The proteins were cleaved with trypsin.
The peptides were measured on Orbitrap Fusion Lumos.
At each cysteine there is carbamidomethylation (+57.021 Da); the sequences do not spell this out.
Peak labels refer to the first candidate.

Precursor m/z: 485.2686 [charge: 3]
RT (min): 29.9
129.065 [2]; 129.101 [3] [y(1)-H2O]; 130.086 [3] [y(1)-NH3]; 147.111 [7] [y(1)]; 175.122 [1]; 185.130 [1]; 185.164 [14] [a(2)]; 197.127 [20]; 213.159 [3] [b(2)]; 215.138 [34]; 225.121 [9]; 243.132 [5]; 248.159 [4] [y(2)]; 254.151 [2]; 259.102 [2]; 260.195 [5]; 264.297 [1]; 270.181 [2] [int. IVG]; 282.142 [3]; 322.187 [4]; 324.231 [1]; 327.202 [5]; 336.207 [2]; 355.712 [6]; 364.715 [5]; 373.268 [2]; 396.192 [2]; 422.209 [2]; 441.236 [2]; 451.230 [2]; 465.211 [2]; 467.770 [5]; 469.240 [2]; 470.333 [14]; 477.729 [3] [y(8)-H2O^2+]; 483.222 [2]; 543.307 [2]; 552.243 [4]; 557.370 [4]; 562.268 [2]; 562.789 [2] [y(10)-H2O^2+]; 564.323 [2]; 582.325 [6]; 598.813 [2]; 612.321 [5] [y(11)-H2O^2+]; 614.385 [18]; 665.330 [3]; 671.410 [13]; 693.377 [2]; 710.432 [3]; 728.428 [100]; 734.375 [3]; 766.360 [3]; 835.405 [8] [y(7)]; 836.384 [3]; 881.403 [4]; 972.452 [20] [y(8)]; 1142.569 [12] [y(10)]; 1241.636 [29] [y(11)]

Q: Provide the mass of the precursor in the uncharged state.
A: Mass (neutral) 1452.784 Da, computed as (m/z − 1.00728) × 3.

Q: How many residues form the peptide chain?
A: Its length is 13 residues.

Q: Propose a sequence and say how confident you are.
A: VIVGIHTDEEITK
Assignment confidence: 99%
Probable second peptide in the scan: EIGGGSPILK (2+, m/z 485.78): b(2) 243.132, y(2) 260.195, y(4) 470.333, y(6) 614.385, y(7) 671.410, y(8) 728.428